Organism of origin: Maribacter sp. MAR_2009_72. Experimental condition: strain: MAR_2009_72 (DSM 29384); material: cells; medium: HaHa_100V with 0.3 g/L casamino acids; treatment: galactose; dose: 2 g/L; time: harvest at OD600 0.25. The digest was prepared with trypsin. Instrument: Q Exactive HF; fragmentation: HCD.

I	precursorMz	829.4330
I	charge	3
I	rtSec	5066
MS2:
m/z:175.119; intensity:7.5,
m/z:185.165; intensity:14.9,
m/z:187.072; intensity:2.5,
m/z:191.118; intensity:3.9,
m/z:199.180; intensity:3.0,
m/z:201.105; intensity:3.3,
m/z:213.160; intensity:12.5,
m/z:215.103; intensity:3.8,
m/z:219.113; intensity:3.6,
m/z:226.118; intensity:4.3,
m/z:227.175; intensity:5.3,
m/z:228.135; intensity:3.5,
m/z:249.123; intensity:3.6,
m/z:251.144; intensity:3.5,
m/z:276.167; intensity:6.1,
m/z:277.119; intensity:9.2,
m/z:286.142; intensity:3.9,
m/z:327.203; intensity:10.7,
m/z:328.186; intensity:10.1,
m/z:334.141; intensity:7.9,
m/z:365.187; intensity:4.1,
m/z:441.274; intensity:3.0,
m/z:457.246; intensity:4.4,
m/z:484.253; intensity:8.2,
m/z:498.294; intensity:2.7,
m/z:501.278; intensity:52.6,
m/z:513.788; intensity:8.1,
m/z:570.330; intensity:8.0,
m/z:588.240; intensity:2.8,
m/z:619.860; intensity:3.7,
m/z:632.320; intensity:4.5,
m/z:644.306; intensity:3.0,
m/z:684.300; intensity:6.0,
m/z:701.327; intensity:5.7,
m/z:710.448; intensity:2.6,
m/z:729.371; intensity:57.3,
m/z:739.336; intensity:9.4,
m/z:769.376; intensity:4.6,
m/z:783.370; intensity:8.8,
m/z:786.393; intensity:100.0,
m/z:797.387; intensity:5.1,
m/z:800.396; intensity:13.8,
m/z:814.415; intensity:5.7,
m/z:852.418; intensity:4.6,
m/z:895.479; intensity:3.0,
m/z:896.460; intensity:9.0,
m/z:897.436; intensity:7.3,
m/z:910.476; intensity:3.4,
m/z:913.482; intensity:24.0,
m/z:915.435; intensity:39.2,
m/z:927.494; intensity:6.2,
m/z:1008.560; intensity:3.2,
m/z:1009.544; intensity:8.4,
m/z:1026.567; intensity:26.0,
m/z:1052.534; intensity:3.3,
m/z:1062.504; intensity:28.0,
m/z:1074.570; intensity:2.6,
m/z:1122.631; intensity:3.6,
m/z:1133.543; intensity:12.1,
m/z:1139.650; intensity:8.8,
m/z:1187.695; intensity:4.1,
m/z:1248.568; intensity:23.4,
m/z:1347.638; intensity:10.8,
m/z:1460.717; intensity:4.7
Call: VLNMADGVLLLVDAFEGPMPQTR [0.99]
Modifications: none; Mass error: +2.5 ppm; Neutral mass: 2485.277 Da; Residues whose order the peaks leave open: V1-L2, M4-D6, P20-Q21
Interpreted peaks: 175.12 -> y1; 185.17 -> a2; 187.07 -> int AD; 191.12 -> int AF-CO; 199.18 -> int LL-CO; 213.16 -> b2; 215.10 -> int VD; 219.11 -> int AF; 226.12 -> int PQ; 227.18 -> int LL; 228.14 -> int LN; 249.12 -> int FE-CO; 251.14 -> y4^2+; 276.17 -> y2; 277.12 -> int FE; 286.14 -> int VDA; 327.20 -> b3; 328.19 -> int LVD; 334.14 -> int DAF; 365.19 -> y6^2+; 441.27 -> int LLVD; 484.25 -> y4-NH3; 501.28 -> y4; 632.32 -> y5; 644.31 -> b6; 684.30 -> b7-NH3; 701.33 -> b7; 729.37 -> y6; 783.37 -> b8-NH3; 786.39 -> y7; 800.40 -> b8; 895.48 -> b9-H2O; 896.46 -> b9-NH3; 913.48 -> b9; 915.44 -> y8; 1008.56 -> b10-H2O; 1009.54 -> b10-NH3; 1026.57 -> b10; 1062.50 -> y9; 1122.63 -> b11-NH3; 1133.54 -> y10; 1139.65 -> b11; 1248.57 -> y11; 1347.64 -> y12; 1460.72 -> y13